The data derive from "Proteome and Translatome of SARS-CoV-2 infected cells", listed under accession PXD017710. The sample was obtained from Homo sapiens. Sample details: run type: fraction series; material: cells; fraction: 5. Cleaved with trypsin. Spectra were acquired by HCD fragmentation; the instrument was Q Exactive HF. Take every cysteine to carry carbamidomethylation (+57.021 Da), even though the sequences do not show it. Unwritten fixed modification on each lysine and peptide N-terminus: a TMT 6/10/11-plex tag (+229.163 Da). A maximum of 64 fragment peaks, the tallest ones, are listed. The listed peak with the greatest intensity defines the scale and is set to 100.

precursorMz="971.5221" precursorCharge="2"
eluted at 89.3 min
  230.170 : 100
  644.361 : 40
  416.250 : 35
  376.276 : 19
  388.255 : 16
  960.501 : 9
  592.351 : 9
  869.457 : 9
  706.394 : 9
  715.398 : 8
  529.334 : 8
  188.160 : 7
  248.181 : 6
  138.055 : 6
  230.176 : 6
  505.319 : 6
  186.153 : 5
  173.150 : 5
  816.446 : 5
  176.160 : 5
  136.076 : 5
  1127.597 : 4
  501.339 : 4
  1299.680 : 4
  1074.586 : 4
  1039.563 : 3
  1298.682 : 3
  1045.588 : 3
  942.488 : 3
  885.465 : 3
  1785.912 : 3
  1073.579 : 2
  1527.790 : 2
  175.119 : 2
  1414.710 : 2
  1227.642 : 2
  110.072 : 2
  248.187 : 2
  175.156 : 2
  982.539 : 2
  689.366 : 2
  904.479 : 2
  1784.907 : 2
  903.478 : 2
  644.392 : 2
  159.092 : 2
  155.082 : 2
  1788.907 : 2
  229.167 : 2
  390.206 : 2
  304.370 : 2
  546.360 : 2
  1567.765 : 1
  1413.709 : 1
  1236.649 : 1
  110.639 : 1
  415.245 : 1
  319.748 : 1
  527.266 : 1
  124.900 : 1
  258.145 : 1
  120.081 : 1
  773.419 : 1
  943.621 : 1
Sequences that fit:
  WIDATSGIYNSEK 0.99
Mods: only the fixed ones
Elemental formula: C82[13C]8H138N18[15N]2O27
Backbone bonds with an ion: 12 of 12
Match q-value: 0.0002
Labelled peaks:
376.28 y1
505.32 y2
592.35 y3
706.39 y4
869.46 y5
982.54 y6
1039.56 y7
1227.64 y9
1298.68 y10
1413.71 y11
416.25 b1
529.33 b2
644.36 b3
715.40 b4
816.45 b5
903.48 b6
960.50 b7
1073.58 b8
1236.65 b9
689.37 y4-NH3
885.47 b6-H2O
942.49 b7-H2O
388.26 a1
501.34 a2
1045.59 a8
258.15 int. SGI
136.08 imm(Y)
159.09 imm(W)
230.17 whole tag
904.48 b6 M+1
1299.68 y10 M+1
1414.71 y11 M+1